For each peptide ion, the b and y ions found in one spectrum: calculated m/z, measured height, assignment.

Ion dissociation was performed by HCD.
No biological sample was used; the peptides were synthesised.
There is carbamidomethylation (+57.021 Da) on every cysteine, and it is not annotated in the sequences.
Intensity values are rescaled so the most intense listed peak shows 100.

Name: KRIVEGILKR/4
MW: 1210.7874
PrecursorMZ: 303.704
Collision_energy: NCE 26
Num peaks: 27
143.105 1 b2^2+
152.111 1 y2^2+
175.119 26 y1
208.653 10 y3^2+
265.195 2 y4^2+
272.176 1 y7^3+
285.203 2 b2
293.705 14 y5^2+
303.214 100 y2
309.871 1 y8^3+
313.703 1 b5^2+
342.214 12 b6^2+
358.227 12 y6^2+
361.905 25 y9^3+
398.287 1 b3
398.756 1 b7^2+
407.761 9 y7^2+
416.298 43 y3
464.303 4 y8^2+
497.356 1 b4
529.382 3 y4
586.404 10 y5
626.398 1 b5
683.420 6 b6
715.446 8 y6
796.504 1 b7
814.515 2 y7

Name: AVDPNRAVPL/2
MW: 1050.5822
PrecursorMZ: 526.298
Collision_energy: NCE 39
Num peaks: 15
132.102 1 y1
171.113 14 b2
229.155 100 y2
286.140 4 b3
327.172 1 b6^2+
328.223 1 y3
362.690 1 b7^2+
383.732 1 y7^2+
555.361 1 y5
653.337 21 b6
669.404 2 y6
724.374 23 b7
766.457 52 y7
823.442 17 b8
881.484 11 y8

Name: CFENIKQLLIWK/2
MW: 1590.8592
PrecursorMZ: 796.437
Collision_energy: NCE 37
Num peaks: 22
147.113 42 y1
308.106 49 b2
333.192 100 y2
437.149 44 b3
446.276 20 y3
460.718 5 b7^2+
464.803 3 y7^2+
517.260 5 b8^2+
551.192 40 b4
559.360 12 y4
664.276 33 b5
672.444 11 y5
792.371 7 b6
800.503 10 y6
920.429 18 b7
928.598 18 y7
1033.514 20 b8
1041.682 4 y8
1146.598 13 b9
1155.725 5 y9
1259.682 3 b10
1284.767 4 y10

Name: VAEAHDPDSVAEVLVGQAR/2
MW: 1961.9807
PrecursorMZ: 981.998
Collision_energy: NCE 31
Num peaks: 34
171.113 11 b2
175.119 15 y1
246.156 4 y2
300.155 14 b3
371.193 6 b4
374.215 2 y3
431.236 15 y4
508.251 20 b5
530.305 7 y5
623.278 66 b6
643.389 10 y6
670.862 2 y13^2+
728.376 3 y14^2+
742.457 9 y7
796.905 19 y15^2+
832.424 9 y16^2+
835.358 3 b8
871.500 6 y8
896.945 7 y17^2+
922.390 2 b9
932.463 5 y18^2+
942.537 16 y9
1021.458 3 b10
1041.605 5 y10
1092.496 4 b11
1128.637 21 y11
1221.538 4 b12
1243.664 4 y12
1320.607 5 b13
1340.717 100 y13
1433.691 3 b14
1455.744 26 y14
1532.759 3 b15
1592.803 4 y15

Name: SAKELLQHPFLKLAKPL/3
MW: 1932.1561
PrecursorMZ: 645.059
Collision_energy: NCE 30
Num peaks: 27
132.102 12 y1
159.076 4 b2
229.155 100 y2
287.171 5 b3
357.250 3 y3
416.214 8 b4
454.253 6 b8^2+
513.839 13 y9^2+
529.298 5 b5
541.371 2 y5
576.314 2 b10^2+
582.369 4 y10^2+
632.856 5 b11^2+
642.382 4 b6
646.398 4 y11^2+
669.466 2 y6
696.904 3 b12^2+
702.940 3 y12^2+
753.446 6 b13^2+
759.482 5 y13^2+
770.441 6 b7
788.964 9 b14^2+
824.003 8 y14^2+
853.012 10 b15^2+
907.500 10 b8
1026.671 7 y9
1264.705 2 b11

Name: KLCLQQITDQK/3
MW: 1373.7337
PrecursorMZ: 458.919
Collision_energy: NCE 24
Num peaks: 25
147.113 2 y1
201.612 1 b3^2+
242.186 5 b2
246.127 8 y4^2+
275.171 17 y2
302.669 6 y5^2+
322.183 24 b5^2+
366.698 3 y6^2+
386.213 23 b6^2+
390.198 11 y3
402.217 21 b3
430.727 2 y7^2+
442.755 3 b7^2+
491.246 100 y4
493.279 4 b8^2+
515.301 32 b4
550.792 1 b9^2+
567.285 1 y9^2+
604.330 45 y5
623.827 1 y10^2+
643.360 28 b5
732.389 22 y6
771.418 34 b6
860.447 1 y7
884.502 2 b7

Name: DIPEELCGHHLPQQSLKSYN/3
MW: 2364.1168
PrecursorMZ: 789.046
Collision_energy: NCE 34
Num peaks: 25
133.061 50 y1
229.118 74 b2
296.124 25 y2
383.156 13 y3
484.246 5 y8^2+
511.251 90 y4
532.772 74 y9^2+
584.256 8 b5
589.314 7 y10^2+
624.335 27 y5
657.844 6 y11^2+
699.827 19 b12^2+
711.367 38 y6
726.373 7 y12^2+
754.884 16 y13^2+
834.899 28 y14^2+
839.426 26 y7
891.441 26 y15^2+
955.963 26 y16^2+
967.484 7 y8
1020.484 23 y17^2+
1064.537 100 y9
1069.010 51 y18^2+
1177.621 15 y10
1314.680 7 y11